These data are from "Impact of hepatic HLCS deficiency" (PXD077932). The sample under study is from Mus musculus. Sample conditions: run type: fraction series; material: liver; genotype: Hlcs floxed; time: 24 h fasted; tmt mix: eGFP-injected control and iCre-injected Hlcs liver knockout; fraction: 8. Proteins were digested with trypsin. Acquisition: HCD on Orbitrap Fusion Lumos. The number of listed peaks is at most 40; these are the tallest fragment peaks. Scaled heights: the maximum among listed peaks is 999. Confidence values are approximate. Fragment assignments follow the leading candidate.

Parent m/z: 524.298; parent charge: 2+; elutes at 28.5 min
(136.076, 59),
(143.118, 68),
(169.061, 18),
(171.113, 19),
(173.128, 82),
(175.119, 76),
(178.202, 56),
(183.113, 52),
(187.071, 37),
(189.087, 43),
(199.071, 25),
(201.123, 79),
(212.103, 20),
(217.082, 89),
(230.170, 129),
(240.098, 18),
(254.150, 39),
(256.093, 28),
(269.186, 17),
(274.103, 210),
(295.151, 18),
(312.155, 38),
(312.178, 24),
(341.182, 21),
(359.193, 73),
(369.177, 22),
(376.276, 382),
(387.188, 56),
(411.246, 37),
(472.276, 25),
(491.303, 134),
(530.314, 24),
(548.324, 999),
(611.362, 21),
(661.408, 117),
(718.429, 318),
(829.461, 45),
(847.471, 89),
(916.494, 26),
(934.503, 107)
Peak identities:
y1 +K(+229.16) 376.276
y2 +D 491.303
y3 +G 548.324
y4 +I 661.408
y5 +G 718.429
y6 +E 847.471
y7 +S 934.503
b2 +IS 201.123
b4 +EG 387.188
y3-18 530.314
y6-18 829.461
y7-18 916.494
b2-18 183.113
b3-18 312.155
b4-18 369.177
a2 173.128
a4 359.193
internal GI-28 143.118
internal EG-18 169.061
internal GI 171.113
internal EG 187.071
internal SE-28 189.087
internal SE-18 199.071
internal SE 217.082
internal SEG-18 256.093
internal SEG 274.103
tag ion 230.170
Candidates:
1) ISEGIGDK(+229.16): high, 99%
Formula: C42[13C]4H79N10[15N]O16; Monoisotopic mass: 1046.5811 Da; Matched intensity: 89%; Source protein: Phosphatidylcholine translocator ABCB4 (Abcb4, P21440); Location: 181-188; Protein's organism: Mus musculus; Precursor neutral mass: 1046.581 Da